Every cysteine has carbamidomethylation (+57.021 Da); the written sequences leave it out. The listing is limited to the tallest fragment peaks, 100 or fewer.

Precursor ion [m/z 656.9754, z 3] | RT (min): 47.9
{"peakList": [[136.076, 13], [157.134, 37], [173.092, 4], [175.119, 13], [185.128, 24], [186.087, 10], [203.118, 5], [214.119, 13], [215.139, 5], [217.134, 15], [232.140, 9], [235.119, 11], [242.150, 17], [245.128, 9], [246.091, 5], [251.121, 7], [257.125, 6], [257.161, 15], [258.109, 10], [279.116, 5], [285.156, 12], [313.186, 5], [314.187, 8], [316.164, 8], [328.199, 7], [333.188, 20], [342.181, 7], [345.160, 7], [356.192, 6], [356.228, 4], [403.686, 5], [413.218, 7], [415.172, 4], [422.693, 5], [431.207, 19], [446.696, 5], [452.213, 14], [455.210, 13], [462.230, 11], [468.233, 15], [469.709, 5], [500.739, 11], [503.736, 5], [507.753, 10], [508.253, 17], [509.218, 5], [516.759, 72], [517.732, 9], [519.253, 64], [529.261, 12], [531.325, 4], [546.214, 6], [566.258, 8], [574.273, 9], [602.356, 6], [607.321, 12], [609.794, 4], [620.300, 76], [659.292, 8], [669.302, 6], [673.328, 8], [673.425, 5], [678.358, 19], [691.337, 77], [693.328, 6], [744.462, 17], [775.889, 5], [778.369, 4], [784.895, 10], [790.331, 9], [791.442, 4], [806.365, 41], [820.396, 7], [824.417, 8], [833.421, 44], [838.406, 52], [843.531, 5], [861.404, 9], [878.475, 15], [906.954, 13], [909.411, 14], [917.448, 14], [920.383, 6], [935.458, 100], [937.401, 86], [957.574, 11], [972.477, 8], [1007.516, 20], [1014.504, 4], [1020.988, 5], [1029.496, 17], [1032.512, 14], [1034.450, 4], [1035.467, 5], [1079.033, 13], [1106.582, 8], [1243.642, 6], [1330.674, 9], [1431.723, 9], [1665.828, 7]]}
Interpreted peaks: 175.119 = y1+, 232.140 = y2+, 333.188 = y3+, 462.230 = y4+, 519.253 = y5+, 620.300 = y6+, 691.337 = y7+, 838.406 = y8+, 935.458 = y9+, 468.233 = y9++, 1032.512 = y10+, 516.759 = y10++, 279.116 = b2+, 529.261 = b4+, 806.365 = b6+, 403.686 = b6++, 937.401 = b7+, 1034.450 = b8+, 517.732 = b8++, 566.258 = b9++, 316.164 = y3-NH3+, 673.328 = y7-H2O+, 820.396 = y8-H2O+, 917.448 = y9-H2O+, 1014.504 = y10-H2O+, 507.753 = y10-H2O++, 920.383 = b7-NH3+, 509.218 = b8-NH3++, 251.121 = a2+, 778.369 = a6+, 909.411 = a7+, 173.092 = int(AT), 217.134 = int(PF-CO), 245.128 = int(PF), 246.091 = int(NM), 342.181 = int(PPF), 413.218 = int(PPFA), 415.172 = int(HYN), 546.214 = int(HYNM), 136.076 = Y immonium
Suggested sequence: FMLHYNMPPFATGETGR
Estimated confidence: 0.99
PTMs: none
Molecular formula: C89H129N23O24S2
Theoretical neutral mass: 1967.9022 Da
Matched intensity: 57%
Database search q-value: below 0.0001
Residues whose order the peaks leave open: F1-M2, L3-H4, Y5-N6

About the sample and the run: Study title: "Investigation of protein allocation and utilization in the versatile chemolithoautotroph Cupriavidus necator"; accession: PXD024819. The material is from Cupriavidus necator H16. Proteolysis: trypsin. Which instrument and fragmentation? Q Exactive HF and HCD.